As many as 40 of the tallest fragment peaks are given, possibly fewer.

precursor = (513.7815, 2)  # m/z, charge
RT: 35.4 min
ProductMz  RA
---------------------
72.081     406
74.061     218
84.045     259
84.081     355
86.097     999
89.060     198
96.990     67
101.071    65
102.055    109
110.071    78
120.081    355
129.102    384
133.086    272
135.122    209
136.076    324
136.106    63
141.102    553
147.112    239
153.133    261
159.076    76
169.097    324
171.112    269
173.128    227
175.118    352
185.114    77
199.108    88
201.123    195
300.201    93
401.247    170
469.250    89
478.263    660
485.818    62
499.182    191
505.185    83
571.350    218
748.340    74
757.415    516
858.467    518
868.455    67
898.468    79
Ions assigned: 72.081 is imm(V), 74.061 is imm(T), 84.045 is imm(E-H2O), 102.055 is imm(E), 120.081 is imm(F), 135.122 is y1-H2O, 136.106 is y1-NH3, 141.102 is a2, 153.133 is y1, 159.076 is internal-TG, 169.097 is b2, 171.112 is internal-VA, 199.108 is internal-PT, 300.201 is y2, 401.247 is y3, 478.263 is y9++, 571.350 is y5, 757.415 is y7, 858.467 is y8
Candidate peptides:
* APTGEVATFK[Label:13C(6)] 0.99
PTMs: a heavy SILAC label on K10
Theoretical neutral mass: 1025.5489 Da
Cleavages seen: 7 of 9
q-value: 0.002
Protein match: Disco-interacting protein 2 homolog A (Dip2a, Q8BWT5)
Observed mass: 1025.548 Da
Stretches of unproven order: G4-E5, V6-A7

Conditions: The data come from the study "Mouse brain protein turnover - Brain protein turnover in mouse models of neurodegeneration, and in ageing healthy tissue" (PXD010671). The sample was obtained from Mus musculus. Mice fed 13C6-lysine diet for 6-8 days; tissue fractionated, proteins detergent-extracted, SDS-PAGE, 16 gel slices in-gel trypsin digested; nanoLC C18 120 min gradient, Q Exactive Plus DDA HCD; SILAM turnover and label-free quantification in MaxQuant. Conditions of this sample: medium: heavy lysine (13C6-lysine) diet. For digestion, trypsin was used. Fragmentation: HCD.